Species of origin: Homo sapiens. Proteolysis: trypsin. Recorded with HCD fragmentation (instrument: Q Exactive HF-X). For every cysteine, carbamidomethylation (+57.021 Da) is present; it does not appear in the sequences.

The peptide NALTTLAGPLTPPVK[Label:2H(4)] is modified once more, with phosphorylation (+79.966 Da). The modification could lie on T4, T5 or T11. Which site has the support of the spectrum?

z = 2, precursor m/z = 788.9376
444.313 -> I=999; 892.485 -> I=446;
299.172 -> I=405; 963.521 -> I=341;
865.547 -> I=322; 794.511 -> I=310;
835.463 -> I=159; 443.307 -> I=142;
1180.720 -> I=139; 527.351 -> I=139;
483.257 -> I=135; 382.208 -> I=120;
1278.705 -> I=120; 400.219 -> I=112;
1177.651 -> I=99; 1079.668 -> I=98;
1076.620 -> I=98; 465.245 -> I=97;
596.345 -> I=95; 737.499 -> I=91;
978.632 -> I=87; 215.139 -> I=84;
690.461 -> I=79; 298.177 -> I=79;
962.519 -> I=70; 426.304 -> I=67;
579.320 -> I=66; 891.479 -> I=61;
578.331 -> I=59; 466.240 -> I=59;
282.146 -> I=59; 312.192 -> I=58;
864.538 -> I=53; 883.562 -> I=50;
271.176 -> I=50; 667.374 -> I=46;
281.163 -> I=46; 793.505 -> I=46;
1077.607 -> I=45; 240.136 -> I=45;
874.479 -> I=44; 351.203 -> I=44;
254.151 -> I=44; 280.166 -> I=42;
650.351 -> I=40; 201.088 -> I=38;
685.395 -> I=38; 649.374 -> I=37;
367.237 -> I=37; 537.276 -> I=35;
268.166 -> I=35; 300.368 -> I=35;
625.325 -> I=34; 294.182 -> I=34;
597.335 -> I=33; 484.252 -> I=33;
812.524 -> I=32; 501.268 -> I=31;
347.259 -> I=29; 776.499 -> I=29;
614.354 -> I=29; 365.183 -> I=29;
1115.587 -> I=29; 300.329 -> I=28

T11 carries the modification: NALTTLAGPLT[Phospho]PPVK[Label:2H(4)]. Fits T11, not T5: y7 at 835.463, y8 at 892.485 and y9 at 963.521. The signal assigned to y7 at 835.463, y8 at 892.485 and y9 at 963.521 is compatible with T11 and not with T4.

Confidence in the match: very high
Annotated peaks:
215.139  int(LT)
268.166  int(GPL)
271.176  a3
281.163  b3-H2O
282.146  b3-NH3
294.182  int(PPV)
299.172  b3
347.259  y3
382.208  b4-H2O
400.219  b4
426.304  y4-H2O
444.313  y4
483.257  b5-H2O
501.268  b5
527.351  y5-H3PO4
596.345  b6-H2O
614.354  b6
625.325  y5
667.374  b7-H2O
685.395  b7
794.511  y8-H3PO4
835.463  y7
865.547  y9-H3PO4
874.479  y8-H2O
892.485  y8
963.521  y9
978.632  y10-H3PO4
1076.620  y10
1079.668  y11-H3PO4
1177.651  y11
1180.720  y12-H3PO4
1278.705  y12